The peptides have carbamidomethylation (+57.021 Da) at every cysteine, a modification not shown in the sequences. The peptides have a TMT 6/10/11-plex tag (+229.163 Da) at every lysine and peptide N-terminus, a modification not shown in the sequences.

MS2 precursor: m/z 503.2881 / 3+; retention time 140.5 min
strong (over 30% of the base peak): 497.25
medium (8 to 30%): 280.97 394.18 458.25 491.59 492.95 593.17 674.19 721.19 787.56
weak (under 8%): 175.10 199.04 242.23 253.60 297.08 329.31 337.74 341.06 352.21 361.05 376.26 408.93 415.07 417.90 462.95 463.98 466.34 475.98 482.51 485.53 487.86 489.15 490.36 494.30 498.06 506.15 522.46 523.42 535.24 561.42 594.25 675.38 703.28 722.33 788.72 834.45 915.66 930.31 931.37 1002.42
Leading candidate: VTMILQSPSFR (prob. 99%)
Calculated monoisotopic mass: 1506.8431 Da; Mass error: -0.4 ppm; Intensity explained: 75%; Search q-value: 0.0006
Interpreted peaks: 253.60 (y4++), 280.97 (b3++), 297.08 (y5++), 352.21 (y6-H2O++), 361.05 (y6++), 394.18 (b5++), 417.90 (y7++), 458.25 (b6++), 492.95 (b7-H2O++), 497.25 (p-H2O+++), 506.15 (y4), 593.17 (y5), 594.25 (y5 isotope), 674.19 (b4), 675.38 (b4 isotope), 721.19 (y6), 722.33 (y6 isotope), 787.56 (b5), 788.72 (b5 isotope), 1002.42 (b7)

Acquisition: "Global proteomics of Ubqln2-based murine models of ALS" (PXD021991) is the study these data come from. Species listed for the study: Homo sapiens and Mus musculus. Conditions of this sample: material: hippocampus; tmt channels: Ubqln2 knockout and wild type littermates mixed; method: TMT10-plex SPS-MS3, Orbitrap Fusion; fraction: 11. Digestion protease: trypsin. Note that fragmentation was by CID. The fragment scans are low resolution (about ±0.5 m/z).